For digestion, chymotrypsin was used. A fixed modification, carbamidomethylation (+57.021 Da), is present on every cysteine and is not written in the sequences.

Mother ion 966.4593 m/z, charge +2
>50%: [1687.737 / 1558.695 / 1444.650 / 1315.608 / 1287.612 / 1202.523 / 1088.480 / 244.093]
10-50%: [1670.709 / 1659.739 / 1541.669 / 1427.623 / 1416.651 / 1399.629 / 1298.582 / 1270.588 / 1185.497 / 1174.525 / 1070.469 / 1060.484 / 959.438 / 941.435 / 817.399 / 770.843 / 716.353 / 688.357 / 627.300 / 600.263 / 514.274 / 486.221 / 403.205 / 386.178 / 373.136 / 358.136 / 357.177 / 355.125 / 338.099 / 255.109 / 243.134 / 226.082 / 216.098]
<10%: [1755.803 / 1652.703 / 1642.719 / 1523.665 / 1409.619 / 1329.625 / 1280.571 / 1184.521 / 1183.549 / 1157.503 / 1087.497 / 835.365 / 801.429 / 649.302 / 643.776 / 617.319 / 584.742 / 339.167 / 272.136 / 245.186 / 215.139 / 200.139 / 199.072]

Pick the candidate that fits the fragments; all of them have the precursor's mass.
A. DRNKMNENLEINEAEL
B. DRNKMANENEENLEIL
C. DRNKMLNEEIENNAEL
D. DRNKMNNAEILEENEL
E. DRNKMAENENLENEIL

Candidate E, DRNKMAENENLENEIL. Tally of matched b and y ions: 6 for A, 10 for B, 6 for C, 4 for D and 14 for E.

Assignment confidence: 99%
Identified fragments:
1202.523 b10
1287.612 y11
1444.650 b12
1687.737 b14
1088.480 b9
244.093 internal EN
1558.695 b13
1315.608 b11
1185.497 b10-NH3
1670.709 b14-NH3
1541.669 b13-NH3
1427.623 b12-NH3
716.353 b6
1416.651 a12
226.082 internal EN-H2O
959.438 b8
357.177 internal ENL
1270.588 y11-NH3
1659.739 a14
1298.582 b11-NH3
514.274 b4
1060.484 a9
373.136 internal ENE
355.125 internal ENE-H2O
1070.469 b9-H2O
386.178 b3
486.221 internal ENLE
688.357 a6
216.098 internal EN-CO
243.134 internal LE
627.300 b5-H2O
1174.525 a10
255.109 b2-NH3
941.435 b8-H2O
358.136 internal NEN
770.843 b13-H2O(2+)
245.186 y2
339.167 internal ENL-H2O
272.136 b2
215.139 internal LE-CO
835.365 b14-H2O(2+)
617.319 y5
649.302 b11-H2O(2+)
1184.521 b10-H2O